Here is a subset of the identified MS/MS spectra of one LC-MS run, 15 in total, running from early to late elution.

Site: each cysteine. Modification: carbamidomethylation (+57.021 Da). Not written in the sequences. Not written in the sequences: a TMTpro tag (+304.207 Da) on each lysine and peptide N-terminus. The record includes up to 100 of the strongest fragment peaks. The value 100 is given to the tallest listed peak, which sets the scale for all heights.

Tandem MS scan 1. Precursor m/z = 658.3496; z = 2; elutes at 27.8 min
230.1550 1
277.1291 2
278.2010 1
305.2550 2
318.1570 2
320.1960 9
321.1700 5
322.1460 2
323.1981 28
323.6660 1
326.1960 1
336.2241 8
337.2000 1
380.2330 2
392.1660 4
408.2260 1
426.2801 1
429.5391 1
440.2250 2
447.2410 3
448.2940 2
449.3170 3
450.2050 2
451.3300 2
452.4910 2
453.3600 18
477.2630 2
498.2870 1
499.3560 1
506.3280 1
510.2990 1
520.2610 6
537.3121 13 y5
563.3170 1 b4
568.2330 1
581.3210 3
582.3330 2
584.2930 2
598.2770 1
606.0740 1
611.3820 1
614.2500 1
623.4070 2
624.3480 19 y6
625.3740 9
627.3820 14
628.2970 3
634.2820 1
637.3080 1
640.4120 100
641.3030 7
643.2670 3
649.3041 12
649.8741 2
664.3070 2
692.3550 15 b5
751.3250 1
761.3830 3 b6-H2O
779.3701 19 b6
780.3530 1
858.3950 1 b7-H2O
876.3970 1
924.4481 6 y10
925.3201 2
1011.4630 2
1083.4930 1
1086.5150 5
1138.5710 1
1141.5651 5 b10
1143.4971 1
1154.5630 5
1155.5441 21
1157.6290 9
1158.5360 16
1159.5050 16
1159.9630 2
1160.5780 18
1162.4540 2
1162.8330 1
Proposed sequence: SGGGESPPPAR - very high, 99%
Modified residues: only the fixed ones | Formula: C49[13C]7H91N15[15N]2O19 | Species: Streptomyces formicae

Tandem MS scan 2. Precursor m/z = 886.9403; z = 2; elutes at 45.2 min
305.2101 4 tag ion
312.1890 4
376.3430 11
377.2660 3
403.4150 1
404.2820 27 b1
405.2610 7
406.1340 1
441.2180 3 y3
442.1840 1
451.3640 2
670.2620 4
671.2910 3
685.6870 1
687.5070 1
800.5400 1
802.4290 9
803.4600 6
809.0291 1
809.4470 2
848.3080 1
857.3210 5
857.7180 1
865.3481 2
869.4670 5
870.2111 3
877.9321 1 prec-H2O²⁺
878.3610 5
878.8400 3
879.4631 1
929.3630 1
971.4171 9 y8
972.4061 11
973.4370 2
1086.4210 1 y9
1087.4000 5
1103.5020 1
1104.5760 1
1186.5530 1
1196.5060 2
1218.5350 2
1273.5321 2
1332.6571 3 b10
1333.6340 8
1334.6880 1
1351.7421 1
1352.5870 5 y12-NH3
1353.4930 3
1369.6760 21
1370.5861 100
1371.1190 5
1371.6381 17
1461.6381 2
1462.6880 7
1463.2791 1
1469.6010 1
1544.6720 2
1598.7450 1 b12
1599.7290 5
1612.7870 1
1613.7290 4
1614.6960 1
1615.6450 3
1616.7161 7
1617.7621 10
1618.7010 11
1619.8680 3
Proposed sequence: VPSVDTAENDEHR - high, 90%
Modified residues: only the fixed ones | Formula: C67[13C]7H118N20[15N]2O28 | Species: Streptomyces formicae

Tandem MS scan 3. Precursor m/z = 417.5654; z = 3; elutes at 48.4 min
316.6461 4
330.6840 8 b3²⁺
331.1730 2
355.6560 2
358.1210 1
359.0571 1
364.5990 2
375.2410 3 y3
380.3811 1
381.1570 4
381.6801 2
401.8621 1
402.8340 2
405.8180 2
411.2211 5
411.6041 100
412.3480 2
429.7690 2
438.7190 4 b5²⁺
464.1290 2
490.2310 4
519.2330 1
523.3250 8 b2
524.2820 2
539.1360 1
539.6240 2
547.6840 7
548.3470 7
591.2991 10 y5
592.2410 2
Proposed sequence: FAHTDLSR - high, 90%
Modified residues: only the fixed ones | Formula: C49[13C]7H88N14[15N]2O16 | Species: Streptomyces formicae

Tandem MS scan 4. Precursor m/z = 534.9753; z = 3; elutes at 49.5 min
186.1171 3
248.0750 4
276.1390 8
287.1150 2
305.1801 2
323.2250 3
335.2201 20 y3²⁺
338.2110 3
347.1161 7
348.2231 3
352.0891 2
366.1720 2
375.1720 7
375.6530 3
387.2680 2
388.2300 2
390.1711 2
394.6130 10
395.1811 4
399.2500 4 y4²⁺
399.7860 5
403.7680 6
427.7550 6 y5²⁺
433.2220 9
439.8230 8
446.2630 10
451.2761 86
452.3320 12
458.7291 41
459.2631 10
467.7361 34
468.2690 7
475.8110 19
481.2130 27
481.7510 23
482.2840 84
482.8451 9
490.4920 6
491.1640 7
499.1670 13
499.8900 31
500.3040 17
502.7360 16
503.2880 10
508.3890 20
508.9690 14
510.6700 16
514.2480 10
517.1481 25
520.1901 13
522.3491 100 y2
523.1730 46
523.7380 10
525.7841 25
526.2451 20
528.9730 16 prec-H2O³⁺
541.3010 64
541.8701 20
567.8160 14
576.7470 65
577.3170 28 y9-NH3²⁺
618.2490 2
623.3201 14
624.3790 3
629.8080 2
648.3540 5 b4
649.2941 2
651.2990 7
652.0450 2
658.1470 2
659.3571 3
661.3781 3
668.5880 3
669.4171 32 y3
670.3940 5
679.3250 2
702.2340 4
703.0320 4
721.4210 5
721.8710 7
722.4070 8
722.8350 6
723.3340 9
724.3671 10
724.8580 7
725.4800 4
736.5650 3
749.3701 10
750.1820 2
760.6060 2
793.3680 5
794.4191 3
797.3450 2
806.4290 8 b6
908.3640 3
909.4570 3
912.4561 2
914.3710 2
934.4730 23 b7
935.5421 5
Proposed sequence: QTGGTGQFAK - very high, 99%
Modified residues: only the fixed ones | Formula: C58[13C]14H117N15[15N]4O21 | Species: Streptomyces formicae

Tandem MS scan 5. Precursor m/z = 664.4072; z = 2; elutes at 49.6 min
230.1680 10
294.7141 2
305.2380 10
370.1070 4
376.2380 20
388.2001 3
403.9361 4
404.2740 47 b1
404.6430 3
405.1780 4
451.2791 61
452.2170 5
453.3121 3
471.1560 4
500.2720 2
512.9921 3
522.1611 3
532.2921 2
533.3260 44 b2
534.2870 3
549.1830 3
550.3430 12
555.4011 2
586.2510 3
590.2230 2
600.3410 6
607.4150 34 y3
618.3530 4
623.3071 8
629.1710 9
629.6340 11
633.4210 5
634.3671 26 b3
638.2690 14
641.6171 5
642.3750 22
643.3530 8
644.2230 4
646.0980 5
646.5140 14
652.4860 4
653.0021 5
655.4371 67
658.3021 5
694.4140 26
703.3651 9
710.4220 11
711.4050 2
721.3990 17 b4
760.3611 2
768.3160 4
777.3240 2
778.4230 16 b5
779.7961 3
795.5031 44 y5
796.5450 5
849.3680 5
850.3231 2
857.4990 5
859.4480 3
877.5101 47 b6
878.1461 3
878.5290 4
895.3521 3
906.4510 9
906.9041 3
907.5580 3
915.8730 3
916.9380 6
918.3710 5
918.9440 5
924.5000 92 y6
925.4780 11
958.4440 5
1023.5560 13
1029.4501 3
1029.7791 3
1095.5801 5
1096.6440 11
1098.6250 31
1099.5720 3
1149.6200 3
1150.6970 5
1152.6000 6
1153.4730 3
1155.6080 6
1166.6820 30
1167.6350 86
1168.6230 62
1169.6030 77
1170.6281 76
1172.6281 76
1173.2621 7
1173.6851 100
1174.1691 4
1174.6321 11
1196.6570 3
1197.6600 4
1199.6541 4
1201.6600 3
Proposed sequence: VETSGVK - very high, 99%
Modified residues: only the fixed ones | Formula: C46[13C]14H104N10[15N]4O18 | Species: Streptomyces formicae

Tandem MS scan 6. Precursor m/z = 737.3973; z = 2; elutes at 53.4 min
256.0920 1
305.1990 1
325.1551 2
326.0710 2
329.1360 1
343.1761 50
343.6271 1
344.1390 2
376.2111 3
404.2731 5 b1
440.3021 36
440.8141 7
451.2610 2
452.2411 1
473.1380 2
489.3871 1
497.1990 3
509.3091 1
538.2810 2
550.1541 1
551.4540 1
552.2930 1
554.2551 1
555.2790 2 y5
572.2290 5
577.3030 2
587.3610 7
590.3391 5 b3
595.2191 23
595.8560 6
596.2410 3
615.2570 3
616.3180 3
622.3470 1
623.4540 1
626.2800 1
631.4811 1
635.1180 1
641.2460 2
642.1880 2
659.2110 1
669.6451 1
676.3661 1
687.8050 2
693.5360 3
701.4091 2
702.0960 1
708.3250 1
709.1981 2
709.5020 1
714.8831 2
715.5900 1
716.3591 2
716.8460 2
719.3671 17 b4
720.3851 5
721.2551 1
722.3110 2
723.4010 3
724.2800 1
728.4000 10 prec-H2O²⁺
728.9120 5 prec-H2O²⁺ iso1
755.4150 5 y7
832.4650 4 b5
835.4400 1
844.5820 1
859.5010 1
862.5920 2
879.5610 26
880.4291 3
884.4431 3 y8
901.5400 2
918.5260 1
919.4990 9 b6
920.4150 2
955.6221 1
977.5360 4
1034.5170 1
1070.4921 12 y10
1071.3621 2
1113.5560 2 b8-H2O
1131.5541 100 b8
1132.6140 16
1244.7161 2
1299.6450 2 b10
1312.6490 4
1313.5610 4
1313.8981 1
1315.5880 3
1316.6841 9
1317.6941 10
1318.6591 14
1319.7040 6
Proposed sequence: VGEELSPDPAR - very high, 99%
Modified residues: only the fixed ones | Formula: C57[13C]7H105N15[15N]2O22 | Species: Streptomyces formicae

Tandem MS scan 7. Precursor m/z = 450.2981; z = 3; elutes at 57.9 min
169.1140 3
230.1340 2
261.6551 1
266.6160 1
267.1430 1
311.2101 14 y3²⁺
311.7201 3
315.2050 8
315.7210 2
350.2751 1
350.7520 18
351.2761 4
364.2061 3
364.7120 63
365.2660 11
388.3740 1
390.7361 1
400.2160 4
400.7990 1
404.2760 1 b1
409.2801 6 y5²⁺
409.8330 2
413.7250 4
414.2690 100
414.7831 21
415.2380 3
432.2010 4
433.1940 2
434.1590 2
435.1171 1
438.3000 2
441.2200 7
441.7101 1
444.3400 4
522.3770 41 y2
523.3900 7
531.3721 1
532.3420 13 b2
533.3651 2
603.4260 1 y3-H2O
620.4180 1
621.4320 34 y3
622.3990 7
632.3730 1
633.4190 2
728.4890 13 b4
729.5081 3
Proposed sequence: VQPVVAK - very high, 99%
Modified residues: only the fixed ones | Formula: C50[13C]14H111N11[15N]4O15 | Species: Streptomyces formicae

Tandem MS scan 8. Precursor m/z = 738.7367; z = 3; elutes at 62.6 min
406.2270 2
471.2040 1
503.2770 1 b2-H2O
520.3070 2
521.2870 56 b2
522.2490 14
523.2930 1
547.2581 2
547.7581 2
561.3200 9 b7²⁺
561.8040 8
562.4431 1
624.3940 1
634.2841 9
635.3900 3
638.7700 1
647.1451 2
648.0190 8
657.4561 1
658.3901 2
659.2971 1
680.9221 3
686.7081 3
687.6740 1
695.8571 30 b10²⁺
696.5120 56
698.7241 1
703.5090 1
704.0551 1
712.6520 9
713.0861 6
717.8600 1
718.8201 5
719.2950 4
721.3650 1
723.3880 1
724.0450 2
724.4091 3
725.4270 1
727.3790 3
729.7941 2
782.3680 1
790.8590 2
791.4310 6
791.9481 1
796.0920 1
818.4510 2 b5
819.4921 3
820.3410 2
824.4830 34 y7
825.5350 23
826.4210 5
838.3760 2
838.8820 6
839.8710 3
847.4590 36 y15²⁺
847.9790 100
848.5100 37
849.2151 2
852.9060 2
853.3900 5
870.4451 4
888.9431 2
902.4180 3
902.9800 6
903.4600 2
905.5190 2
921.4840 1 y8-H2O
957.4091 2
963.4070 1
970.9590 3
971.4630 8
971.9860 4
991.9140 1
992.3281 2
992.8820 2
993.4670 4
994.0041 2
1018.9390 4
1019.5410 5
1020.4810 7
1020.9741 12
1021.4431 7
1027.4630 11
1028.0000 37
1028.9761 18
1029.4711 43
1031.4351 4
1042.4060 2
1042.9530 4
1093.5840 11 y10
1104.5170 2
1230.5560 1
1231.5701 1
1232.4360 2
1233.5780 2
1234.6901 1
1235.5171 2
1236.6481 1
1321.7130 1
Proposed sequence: TDIPSFRPGDTVNVHVR - high, 90%
Modified residues: only the fixed ones | Formula: C91[13C]7H157N27[15N]2O29 | Species: Streptomyces formicae

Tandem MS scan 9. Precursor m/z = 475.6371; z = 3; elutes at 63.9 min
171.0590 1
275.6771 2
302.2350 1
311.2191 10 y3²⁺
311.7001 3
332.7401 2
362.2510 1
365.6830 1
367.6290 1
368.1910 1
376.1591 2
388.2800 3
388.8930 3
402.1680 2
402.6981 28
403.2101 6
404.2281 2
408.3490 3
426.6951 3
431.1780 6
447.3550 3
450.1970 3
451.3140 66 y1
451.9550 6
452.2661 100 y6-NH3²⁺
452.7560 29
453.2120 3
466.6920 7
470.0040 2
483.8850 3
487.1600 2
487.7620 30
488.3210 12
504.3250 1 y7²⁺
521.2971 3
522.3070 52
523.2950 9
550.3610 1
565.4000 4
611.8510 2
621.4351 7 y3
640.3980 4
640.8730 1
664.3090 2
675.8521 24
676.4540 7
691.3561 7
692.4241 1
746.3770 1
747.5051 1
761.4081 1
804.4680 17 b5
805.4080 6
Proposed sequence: LSDALGIK - high, 90%
Modified residues: only the fixed ones | Formula: C52[13C]14H115N11[15N]4O18 | Species: Streptomyces formicae

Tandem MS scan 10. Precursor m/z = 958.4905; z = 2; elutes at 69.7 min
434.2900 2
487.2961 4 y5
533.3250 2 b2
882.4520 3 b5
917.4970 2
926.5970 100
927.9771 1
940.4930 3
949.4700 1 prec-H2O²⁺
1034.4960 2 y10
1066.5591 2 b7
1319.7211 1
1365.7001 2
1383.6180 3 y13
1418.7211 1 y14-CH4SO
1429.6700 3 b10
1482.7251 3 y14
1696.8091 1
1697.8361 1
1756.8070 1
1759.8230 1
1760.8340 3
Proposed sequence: EVGYEALTM[Oxidation]DAVAAR - high, 90%
Modified residues: oxidation on M9 | Formula: C76[13C]7H135N19[15N]2O28S | Species: Streptomyces formicae

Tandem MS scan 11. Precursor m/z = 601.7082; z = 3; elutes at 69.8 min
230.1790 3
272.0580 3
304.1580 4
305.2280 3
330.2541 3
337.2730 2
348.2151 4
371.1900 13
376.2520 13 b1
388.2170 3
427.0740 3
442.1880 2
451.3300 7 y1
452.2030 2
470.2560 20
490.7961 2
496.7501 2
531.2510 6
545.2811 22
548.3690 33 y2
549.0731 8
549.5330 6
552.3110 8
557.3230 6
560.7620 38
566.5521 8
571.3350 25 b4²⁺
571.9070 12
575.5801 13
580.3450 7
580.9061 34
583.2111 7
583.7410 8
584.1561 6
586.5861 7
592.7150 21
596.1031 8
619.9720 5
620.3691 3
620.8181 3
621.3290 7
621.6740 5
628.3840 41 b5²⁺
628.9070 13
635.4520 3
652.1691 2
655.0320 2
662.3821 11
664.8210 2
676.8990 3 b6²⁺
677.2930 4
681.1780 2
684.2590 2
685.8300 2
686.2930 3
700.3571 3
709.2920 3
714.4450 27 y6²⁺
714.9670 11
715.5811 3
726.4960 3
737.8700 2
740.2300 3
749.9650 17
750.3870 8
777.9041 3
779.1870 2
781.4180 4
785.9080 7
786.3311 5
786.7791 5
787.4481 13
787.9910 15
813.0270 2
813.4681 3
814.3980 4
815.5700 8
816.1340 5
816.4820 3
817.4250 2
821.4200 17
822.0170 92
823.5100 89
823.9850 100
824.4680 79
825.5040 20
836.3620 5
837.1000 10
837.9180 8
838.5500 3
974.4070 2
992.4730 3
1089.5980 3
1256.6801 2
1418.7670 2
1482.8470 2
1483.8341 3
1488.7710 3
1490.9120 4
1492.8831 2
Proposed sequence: AWFKNPK - high, 90%
Modified residues: only the fixed ones | Formula: C68[13C]21H138N14[15N]6O18 | Species: Streptomyces formicae

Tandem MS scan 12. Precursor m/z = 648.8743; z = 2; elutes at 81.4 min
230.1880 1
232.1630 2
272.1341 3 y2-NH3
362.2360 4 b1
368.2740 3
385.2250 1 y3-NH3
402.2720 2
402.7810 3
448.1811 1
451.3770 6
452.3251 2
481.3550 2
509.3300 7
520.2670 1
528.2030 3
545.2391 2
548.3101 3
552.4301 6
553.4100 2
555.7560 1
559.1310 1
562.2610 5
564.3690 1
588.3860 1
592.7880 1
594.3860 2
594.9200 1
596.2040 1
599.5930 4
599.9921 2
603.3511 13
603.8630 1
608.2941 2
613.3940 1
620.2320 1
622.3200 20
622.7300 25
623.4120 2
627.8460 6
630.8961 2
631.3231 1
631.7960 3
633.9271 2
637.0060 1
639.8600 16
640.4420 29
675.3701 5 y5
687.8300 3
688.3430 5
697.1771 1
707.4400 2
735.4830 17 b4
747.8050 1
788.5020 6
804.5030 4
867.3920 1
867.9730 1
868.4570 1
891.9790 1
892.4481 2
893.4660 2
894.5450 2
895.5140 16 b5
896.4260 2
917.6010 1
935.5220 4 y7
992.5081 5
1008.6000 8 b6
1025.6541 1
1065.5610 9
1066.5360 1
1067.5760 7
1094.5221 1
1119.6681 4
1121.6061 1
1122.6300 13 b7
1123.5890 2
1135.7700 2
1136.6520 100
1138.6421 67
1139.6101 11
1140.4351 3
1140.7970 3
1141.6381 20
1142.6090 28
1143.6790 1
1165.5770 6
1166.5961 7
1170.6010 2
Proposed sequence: GFLLCLNR - very high, 99%
Modified residues: only the fixed ones | Formula: C52[13C]7H98N14[15N]2O14S | Species: Streptomyces formicae

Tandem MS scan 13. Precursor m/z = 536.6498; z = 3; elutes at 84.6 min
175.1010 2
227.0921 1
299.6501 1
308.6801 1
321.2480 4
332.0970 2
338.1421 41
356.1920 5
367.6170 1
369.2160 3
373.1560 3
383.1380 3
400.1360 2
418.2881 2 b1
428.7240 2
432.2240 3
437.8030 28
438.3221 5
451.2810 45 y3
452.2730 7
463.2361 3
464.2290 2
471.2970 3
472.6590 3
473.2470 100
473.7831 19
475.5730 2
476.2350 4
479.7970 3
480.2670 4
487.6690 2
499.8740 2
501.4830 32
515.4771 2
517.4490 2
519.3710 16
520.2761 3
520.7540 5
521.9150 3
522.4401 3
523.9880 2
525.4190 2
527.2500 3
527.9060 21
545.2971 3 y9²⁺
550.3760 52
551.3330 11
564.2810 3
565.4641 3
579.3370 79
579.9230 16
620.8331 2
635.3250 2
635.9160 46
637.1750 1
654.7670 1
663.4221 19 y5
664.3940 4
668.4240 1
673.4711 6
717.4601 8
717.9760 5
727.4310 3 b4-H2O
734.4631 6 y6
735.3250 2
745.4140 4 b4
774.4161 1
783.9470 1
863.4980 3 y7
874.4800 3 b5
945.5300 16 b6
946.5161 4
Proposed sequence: ITPEEALVLYR - high, 90%
Modified residues: only the fixed ones | Formula: C68[13C]7H123N15[15N]2O21 | Species: Streptomyces formicae

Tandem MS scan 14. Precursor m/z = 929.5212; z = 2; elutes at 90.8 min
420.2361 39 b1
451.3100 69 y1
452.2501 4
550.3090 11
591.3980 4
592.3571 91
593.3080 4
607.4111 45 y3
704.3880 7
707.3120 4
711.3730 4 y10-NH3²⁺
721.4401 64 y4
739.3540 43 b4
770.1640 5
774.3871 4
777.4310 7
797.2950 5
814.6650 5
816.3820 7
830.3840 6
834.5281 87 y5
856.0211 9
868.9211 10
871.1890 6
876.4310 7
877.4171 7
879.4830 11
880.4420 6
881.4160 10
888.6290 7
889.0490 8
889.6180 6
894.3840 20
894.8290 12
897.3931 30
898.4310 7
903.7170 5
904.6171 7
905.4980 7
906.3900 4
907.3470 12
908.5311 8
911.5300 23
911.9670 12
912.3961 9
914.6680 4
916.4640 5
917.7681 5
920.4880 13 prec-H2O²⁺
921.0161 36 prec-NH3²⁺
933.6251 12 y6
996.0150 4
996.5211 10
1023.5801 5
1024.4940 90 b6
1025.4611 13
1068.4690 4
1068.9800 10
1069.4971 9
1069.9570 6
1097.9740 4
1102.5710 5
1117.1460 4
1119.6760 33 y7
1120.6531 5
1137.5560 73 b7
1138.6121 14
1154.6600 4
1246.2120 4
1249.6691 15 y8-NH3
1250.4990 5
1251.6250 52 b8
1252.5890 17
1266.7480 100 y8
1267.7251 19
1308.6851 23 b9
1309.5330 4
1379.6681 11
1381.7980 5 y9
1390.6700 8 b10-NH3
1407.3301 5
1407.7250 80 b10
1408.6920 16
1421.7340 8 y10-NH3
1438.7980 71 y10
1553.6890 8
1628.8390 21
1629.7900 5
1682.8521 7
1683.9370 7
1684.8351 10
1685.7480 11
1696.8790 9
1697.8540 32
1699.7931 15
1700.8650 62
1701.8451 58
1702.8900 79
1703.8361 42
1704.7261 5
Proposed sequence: DGDFWVLNGVK - very high, 99%
Modified residues: only the fixed ones | Formula: C74[13C]14H134N16[15N]4O23

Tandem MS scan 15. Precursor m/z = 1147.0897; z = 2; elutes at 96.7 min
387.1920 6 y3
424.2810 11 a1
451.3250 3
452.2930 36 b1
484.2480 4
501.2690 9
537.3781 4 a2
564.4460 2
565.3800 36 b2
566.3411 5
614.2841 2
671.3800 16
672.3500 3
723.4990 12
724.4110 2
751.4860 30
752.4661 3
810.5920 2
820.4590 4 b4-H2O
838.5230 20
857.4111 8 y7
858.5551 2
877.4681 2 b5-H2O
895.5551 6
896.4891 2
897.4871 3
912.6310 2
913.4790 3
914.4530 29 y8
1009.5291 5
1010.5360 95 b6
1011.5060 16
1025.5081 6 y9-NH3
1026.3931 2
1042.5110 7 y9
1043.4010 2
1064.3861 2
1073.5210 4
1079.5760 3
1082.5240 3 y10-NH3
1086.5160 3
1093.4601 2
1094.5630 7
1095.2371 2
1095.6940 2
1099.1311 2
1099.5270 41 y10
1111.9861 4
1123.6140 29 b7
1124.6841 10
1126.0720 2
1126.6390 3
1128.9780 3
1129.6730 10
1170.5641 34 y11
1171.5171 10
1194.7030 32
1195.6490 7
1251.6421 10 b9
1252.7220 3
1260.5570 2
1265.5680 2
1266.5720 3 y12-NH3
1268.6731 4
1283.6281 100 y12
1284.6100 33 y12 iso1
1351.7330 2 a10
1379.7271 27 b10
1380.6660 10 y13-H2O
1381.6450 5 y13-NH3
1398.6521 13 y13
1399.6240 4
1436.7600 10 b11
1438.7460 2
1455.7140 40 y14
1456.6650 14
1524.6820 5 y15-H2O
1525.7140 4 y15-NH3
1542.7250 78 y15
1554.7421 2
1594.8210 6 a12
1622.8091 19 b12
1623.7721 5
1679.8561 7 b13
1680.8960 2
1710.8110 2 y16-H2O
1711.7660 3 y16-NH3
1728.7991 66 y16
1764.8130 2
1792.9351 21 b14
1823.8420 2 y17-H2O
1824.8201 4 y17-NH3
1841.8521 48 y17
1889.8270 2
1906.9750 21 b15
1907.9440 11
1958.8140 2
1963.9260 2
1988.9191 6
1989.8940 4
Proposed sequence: FLWSGDIAGQGWGINPDR - very high, 99%
Modified residues: only the fixed ones | Formula: C99[13C]7H154N26[15N]2O29 | Species: Streptomyces formicae

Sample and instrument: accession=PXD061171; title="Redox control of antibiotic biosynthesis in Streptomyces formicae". Sample species: Streptomyces formicae. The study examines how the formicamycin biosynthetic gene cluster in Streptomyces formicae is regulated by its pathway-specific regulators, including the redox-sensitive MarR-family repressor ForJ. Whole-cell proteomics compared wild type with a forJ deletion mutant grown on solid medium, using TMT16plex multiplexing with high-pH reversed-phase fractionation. Sample details: material: whole-cell biomass; medium: SFM agar; time: 5 days growth. Enzyme used for proteolysis: trypsin. Spectra were acquired by CID fragmentation; the instrument was Orbitrap Eclipse.